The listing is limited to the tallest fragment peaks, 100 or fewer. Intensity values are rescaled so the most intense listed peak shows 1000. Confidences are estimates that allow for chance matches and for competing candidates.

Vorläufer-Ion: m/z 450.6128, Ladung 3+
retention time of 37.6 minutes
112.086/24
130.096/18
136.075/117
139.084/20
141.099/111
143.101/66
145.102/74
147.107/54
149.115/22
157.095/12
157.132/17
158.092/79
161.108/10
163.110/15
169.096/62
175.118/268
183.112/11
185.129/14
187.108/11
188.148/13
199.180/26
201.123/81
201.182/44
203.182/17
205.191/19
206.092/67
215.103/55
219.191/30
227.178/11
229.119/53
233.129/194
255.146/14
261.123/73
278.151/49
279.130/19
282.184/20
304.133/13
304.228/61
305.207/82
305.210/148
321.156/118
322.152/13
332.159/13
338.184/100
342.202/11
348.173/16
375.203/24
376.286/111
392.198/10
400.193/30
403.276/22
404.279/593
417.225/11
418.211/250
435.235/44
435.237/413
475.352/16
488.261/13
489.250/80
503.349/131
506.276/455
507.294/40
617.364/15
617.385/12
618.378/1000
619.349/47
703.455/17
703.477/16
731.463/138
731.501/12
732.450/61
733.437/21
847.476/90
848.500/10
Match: [+304.2054]-VVDLLAPYR, low; else [+304.2054]-VVDILAPYR, very low
Observed mass: 1348.817 Da
Fragment ions for the leading candidate:
y1+	175.118
y2+	338.184
y3+	435.235
y4+	506.276
y5+	619.349
y6+	732.450
y7+	847.476
b1+	404.279
b2+	503.349
b3+	618.378
b4+	731.463
y1-NH3+	158.092
y2-NH3+	321.156
y3-H2O+	417.225
y3-NH3+	418.211
y4-H2O+	488.261
y4-NH3+	489.250
a1+	376.286
a2+	475.352
internal-AP	169.096
internal-LA	185.129
internal-VD-CO	187.108
internal-LL-CO	199.180
internal-DL-CO	201.123
internal-VD	215.103
internal-LL	227.178
internal-DL	229.119
internal-PY-CO	233.129
internal-PY	261.123
internal-LAP	282.184
internal-APY	332.159
internal-DLL	342.202
immonium R-NH3	112.086
immonium Y	136.075

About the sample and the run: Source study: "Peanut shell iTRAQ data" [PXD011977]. The sample was prepared from Arachis hypogaea. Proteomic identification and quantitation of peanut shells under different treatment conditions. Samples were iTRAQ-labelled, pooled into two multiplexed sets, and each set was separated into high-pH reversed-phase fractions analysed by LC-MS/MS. The sample: run type: fraction series; material: shell; extract: high-pH reversed-phase peptide fraction; itraq channels: mixed treatment conditions. Protease for the digest: trypsin. Source instrument: TripleTOF 5600.